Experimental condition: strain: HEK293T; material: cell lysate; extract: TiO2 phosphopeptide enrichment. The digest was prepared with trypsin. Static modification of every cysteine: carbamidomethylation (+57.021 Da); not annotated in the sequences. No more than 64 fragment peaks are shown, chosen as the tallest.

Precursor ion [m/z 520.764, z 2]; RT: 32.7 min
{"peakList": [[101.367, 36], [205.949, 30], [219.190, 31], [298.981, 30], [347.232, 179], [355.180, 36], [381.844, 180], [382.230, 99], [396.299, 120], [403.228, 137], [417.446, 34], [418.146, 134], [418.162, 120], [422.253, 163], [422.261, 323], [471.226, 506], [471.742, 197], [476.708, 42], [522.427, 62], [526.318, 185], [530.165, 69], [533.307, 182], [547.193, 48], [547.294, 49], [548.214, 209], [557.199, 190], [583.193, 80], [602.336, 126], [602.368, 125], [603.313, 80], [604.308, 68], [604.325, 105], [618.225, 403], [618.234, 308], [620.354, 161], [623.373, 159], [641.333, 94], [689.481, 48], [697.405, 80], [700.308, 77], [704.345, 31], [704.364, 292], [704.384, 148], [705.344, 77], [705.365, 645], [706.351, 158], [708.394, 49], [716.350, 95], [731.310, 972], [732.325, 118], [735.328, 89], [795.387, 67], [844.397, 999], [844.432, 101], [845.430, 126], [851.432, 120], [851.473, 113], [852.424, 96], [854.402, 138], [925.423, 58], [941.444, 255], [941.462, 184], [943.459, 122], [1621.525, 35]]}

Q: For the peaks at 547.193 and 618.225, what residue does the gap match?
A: They sit 71.032 apart, and that matches alanine (A) (residue mass 71.037).

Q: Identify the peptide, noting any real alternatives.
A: VPLLAEY[Phospho]R 99%

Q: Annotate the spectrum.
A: y2 = 418.15; y7++ = 471.23; y3-NH3 = 530.17; y3 = 547.19; LAEY[Phospho] internal = 557.20; y4 = 618.23; b6 = 623.37; y5 = 731.31; y6 = 844.40; y7 = 941.44

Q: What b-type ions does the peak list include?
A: b6.

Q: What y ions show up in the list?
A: y2, y3, y4, y5, y6 and y7.

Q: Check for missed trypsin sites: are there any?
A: It has none.